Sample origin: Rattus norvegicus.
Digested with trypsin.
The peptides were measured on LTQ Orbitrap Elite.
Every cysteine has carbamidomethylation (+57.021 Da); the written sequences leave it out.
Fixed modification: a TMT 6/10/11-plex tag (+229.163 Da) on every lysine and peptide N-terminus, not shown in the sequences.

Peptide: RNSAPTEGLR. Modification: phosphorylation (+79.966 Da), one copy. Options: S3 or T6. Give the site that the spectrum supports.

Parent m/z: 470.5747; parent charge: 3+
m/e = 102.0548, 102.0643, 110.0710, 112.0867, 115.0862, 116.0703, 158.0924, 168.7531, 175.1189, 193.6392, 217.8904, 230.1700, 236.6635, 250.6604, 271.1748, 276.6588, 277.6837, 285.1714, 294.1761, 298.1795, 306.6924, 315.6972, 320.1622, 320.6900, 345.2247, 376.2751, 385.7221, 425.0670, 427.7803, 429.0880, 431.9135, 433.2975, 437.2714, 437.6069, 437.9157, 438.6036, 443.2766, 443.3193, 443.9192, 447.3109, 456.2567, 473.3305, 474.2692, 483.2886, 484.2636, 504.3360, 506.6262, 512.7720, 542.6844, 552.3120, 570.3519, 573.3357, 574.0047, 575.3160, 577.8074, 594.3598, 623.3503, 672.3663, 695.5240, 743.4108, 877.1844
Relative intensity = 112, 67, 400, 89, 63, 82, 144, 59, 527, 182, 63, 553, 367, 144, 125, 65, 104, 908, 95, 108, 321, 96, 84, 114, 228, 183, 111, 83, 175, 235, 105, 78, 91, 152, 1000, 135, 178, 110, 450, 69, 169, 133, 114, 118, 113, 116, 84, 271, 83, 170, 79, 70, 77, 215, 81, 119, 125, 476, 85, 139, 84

Result: site S3, RNS[Phospho]APTEGLR. A fit to y5 at 575.3160, y6 at 672.3663 and y7 at 743.4108 is obtained with S3 and not with T6.

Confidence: 99%
Ion assignments: y1 = 175.1189, y3 = 345.2247, y4 = 474.2692, y5 = 575.3160, y6 = 672.3663, y7 = 743.4108, b1++ = 193.6392, b2++ = 250.6604, y1-NH3 = 158.0924, y2-NH3 = 271.1748, y4-H2O = 456.2567, b2-NH3 = 483.2886, b3-H3PO4++ = 285.1714, b4-H3PO4++ = 320.6900, b7-H3PO4++ = 484.2636, b8-H3PO4++ = 512.7720, prec-H3PO4+++ = 437.9157, imm. E = 102.0548, imm. R-NH3 = 112.0867, tag ion = 230.1700